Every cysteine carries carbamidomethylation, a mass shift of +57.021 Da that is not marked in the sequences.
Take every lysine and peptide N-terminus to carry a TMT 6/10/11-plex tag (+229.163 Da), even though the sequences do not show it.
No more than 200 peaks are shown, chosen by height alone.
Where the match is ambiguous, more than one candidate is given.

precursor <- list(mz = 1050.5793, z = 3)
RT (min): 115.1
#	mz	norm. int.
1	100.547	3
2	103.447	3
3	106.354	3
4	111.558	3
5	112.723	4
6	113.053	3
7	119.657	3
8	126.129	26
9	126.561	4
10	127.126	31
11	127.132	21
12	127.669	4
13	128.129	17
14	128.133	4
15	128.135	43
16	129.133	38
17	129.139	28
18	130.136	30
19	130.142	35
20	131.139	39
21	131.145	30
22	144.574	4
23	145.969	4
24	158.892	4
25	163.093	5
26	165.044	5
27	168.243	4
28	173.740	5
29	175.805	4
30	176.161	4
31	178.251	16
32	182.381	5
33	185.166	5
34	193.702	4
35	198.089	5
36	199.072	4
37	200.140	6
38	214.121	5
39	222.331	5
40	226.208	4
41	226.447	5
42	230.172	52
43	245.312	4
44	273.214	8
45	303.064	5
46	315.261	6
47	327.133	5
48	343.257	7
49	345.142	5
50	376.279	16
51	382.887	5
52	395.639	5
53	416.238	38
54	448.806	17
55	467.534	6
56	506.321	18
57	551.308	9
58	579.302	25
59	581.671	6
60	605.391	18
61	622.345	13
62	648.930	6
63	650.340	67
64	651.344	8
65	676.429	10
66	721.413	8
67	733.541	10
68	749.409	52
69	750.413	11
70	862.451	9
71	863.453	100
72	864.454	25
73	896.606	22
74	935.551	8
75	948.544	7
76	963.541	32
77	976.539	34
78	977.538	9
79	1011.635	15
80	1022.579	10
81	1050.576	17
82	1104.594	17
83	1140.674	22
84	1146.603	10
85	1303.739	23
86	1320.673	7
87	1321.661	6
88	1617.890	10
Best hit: ADYAVNIQSELVNSLYEDYKK (almost certain)
Mods: only the fixed ones
Chemical formula: C134[13C]12H228N29[15N]3O44
Calculated mass: 3148.6901 Da
Precursor error: +8.2 ppm
Intensity explained: 78%
Interpreted peaks: 126.13 = reporter ion | 127.13 = reporter ion | 127.13 = reporter ion | 128.13 = reporter ion | 128.13 = reporter ion | 128.14 = reporter ion | 129.13 = reporter ion | 129.14 = reporter ion | 130.14 = reporter ion | 130.14 = reporter ion | 131.14 = reporter ion | 131.15 = reporter ion | 214.12 = internal VN | 230.17 = intact tag | 273.21 = a1 | 327.13 = internal QSE-H2O | 345.14 = internal QSE | 376.28 = y1 | 416.24 = b2 | 448.81 = y3 2+ | 506.32 = y4 2+ | 551.31 = a3 | 579.30 = b3 | 622.35 = a4 | 650.34 = b4 | 651.34 = b4 13C | 721.41 = a5 | 733.54 = y2 | 749.41 = b5 | 750.41 = b5 13C | 863.45 = b6 | 864.45 = b6 13C | 896.61 = y3 | 948.54 = a7 | 976.54 = b7 | 977.54 = b7 13C | 1011.64 = y4 | 1050.58 = prec 3+ | 1104.59 = b8 | 1140.67 = y5 | 1303.74 = y6 | 1320.67 = b10 | 1617.89 = y9

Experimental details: Sample: Desulfitobacterium hafniense DCB-2. Recorded for this sample: strain: DCB-2; material: cells; extract: OFF-Gel peptide fraction; fraction: 02. The protease used was trypsin. Tandem mass spectra were obtained on Orbitrap Fusion Lumos by means of HCD fragmentation.